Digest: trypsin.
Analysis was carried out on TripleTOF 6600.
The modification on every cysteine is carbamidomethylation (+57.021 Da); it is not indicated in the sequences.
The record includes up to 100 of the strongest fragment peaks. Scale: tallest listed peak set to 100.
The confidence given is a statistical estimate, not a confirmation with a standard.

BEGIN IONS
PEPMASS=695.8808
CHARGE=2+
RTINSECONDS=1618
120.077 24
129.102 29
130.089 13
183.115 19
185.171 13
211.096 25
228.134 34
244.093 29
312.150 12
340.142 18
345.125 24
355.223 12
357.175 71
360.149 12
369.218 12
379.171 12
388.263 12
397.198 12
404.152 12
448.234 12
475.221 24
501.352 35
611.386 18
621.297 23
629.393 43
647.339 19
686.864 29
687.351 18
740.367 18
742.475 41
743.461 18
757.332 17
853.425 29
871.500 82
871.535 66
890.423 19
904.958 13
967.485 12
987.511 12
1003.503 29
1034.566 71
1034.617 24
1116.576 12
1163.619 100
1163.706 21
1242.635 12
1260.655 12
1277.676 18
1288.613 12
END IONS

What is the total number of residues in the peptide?
11 amino acid residues.

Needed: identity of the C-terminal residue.
Lysine (K).

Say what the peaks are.
1163.619 is y9, 357.175 is b3, 1034.566 is y8, 871.535 is y7, 629.393 is y5, 742.475 is y6, 228.134 is b2, 129.102 is y1-H2O, 686.864 is precursor-H2O++, 1003.503 is b8, 890.423 is b7, 1277.676 is y10, 340.142 is b3-NH3, 388.263 is y3, 1116.576 is b9, 1260.655 is y10-NH3

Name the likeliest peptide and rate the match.
LNEYEIQLLQK
Certainty: 0.99

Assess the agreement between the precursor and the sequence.
m/z (calc) = 695.8825; error = -2.4 ppm.

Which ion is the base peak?
The peak at m/z 1163.619 is y9: the last 9 residues (EYEIQLLQK), charge 1+.

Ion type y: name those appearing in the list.
y3, y5, y6, y7, y8, y9 and y10.

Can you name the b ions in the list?
b2, b3, b7, b8 and b9.